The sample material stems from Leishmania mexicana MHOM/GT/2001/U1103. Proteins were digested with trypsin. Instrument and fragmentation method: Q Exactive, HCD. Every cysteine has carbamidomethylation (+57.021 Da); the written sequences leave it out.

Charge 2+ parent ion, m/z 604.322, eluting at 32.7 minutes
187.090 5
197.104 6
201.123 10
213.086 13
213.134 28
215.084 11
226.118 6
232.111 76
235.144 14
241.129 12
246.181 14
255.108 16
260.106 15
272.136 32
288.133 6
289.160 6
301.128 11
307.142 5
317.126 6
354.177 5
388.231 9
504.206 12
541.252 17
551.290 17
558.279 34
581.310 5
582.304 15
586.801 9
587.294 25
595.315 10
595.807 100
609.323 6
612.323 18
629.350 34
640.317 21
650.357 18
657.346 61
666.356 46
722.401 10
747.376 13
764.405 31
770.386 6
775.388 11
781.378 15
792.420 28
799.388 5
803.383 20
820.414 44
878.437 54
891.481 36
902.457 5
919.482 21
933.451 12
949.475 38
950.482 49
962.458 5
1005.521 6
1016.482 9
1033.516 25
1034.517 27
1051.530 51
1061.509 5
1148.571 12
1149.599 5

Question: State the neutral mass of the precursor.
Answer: Neutral mass = 2 × (m/z − 1.00728) = 1206.629 Da.

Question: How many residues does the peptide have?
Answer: It has 9 residues.

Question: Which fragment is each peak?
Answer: b2-NH3+ (241.13), y2-NH3+ (272.14), internal TW (288.13), y2+ (289.16), internal WN (301.13), y3+ (388.23), b4-NH3+ (541.25), y4+ (551.29), b4+ (558.28), parent-H2O++ (595.32), parent-NH3++ (595.81), a5+ (629.35), b5-NH3+ (640.32), y5+ (650.36), b5+ (657.35), y6-NH3+ (747.38), y6+ (764.41), a6+ (792.42), b6-NH3+ (803.38), b6+ (820.41), a7+ (891.48), b7-NH3+ (902.46), b7+ (919.48), y7-NH3+ (933.45), y7+ (950.48), a8+ (1005.52), b8-NH3+ (1016.48), b8+ (1033.52), y8-NH3+ (1034.52), y8+ (1051.53)

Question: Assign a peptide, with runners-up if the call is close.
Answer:
1. RTWNVYVNR (prob. 0.99)

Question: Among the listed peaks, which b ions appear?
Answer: b4, b5, b6, b7 and b8.